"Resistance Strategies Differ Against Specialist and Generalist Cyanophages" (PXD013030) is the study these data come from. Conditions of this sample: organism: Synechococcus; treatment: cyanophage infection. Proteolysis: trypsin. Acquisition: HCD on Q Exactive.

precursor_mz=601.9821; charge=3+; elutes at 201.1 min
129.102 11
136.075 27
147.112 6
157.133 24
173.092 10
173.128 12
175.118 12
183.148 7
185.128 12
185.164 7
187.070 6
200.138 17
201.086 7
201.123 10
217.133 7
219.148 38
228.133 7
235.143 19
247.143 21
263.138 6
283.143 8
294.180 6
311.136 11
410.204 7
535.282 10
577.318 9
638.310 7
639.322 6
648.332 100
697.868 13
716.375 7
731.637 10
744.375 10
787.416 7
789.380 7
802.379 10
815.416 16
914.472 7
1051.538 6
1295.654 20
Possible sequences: {"VFYVPFDK[+57.0215]LSEQFK": "weak, 60%", "VFYVPFD[+57.0215]KLSEQFK": "very weak, 10%"}
Localization is not certain.
Neutral mass: 1802.924 Da
Assigned peaks (first sequence): 129.102 (y1-18), 136.075 (imm(Y)), 147.112 (y1), 173.128 (int LS-28), 201.123 (int LS), 219.148 (a2), 235.143 (int YV-28), 247.143 (b2), 263.138 (int YV), 283.143 (int FY-28), 294.180 (y2), 311.136 (int FY), 410.204 (b3), 638.310 (y5), 639.322 (y10-18^2), 648.332 (y10^2), 697.868 (y11^2), 1051.538 (y8), 1295.654 (y10)